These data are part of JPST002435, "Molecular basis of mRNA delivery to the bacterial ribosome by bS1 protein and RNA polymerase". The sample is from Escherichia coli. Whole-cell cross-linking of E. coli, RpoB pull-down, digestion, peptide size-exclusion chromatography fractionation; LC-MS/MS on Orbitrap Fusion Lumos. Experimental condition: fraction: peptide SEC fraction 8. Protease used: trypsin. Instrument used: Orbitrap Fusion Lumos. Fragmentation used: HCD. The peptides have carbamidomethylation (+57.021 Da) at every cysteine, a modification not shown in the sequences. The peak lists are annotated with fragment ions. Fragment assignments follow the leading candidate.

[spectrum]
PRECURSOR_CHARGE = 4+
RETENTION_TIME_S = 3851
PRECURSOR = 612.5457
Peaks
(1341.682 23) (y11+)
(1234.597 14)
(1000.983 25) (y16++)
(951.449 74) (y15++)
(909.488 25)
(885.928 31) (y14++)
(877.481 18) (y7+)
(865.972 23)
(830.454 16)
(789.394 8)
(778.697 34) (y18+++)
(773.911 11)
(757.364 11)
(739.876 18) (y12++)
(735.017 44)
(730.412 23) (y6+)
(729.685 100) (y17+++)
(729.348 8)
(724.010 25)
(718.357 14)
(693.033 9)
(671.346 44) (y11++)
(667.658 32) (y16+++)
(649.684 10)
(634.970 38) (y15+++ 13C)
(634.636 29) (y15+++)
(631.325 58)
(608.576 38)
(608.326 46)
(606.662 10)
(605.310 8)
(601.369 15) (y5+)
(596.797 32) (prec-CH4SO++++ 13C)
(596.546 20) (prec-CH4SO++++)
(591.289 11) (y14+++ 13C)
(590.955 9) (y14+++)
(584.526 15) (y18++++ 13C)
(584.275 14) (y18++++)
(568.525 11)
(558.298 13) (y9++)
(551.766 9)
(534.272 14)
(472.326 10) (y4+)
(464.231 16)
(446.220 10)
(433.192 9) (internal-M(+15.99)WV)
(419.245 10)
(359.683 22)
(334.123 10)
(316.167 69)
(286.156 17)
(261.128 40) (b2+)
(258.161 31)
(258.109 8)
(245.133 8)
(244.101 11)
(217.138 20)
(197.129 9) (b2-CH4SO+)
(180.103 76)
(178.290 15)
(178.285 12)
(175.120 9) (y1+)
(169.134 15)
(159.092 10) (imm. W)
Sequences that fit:
  IM(+15.99)WVMYEHPETHFEELALR | 99%
Mods: oxidation on M2 | Error: +3.6 ppm | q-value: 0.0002 | Protein match: Bifunctional aldehyde-alcohol dehydrogenase AdhE (adhE, P0A9Q8) | Taxon: Escherichia coli | Measured neutral mass: 2446.154 Da | Order not fixed by the main ion series: Y6-E7, P9-E10, T11-H12, L16-L18